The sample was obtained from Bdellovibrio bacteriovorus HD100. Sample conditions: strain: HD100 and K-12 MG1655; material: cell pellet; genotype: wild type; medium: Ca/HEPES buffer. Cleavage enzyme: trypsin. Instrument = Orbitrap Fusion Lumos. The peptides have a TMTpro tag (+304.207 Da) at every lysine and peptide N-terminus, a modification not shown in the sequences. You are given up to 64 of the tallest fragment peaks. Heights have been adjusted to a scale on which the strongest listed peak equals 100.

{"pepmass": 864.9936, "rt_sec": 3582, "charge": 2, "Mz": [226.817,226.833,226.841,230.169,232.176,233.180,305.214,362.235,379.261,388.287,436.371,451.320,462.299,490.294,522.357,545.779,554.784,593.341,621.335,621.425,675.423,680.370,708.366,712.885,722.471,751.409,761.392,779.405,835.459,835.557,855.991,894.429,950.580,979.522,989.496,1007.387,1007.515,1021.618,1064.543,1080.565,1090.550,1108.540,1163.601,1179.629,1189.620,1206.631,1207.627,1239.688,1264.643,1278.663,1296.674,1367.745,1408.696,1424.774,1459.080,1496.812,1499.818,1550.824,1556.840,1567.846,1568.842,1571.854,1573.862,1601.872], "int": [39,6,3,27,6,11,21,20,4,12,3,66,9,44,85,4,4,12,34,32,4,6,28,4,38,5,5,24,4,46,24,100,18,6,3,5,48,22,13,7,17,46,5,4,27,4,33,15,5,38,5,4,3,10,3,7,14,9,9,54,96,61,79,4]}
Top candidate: GQMSADLTVAK (confidence 99%)
Chemical formula: C62[13C]14H131N15[15N]4O23S
Calculated mass: 1727.9737 Da
Intensity explained: 59%
Fragment matches:
mz,ion
305.214,tag ion
362.235,b1
451.320,y1
462.299,a2
490.294,b2
522.357,y2
593.341,a3
621.335,b3
621.425,y3
680.370,a4
708.366,b4
722.471,y4
751.409,a5
761.392,b5-H2O
779.405,b5
835.557,y5
855.991,parent-H2O++
894.429,b6
950.580,y6
979.522,a7
989.496,b7-H2O
1007.515,b7
1021.618,y7
1090.550,b8-H2O
1179.629,a9
1189.620,b9-H2O
1207.627,b9
1239.688,y9
1278.663,b10
1367.745,y10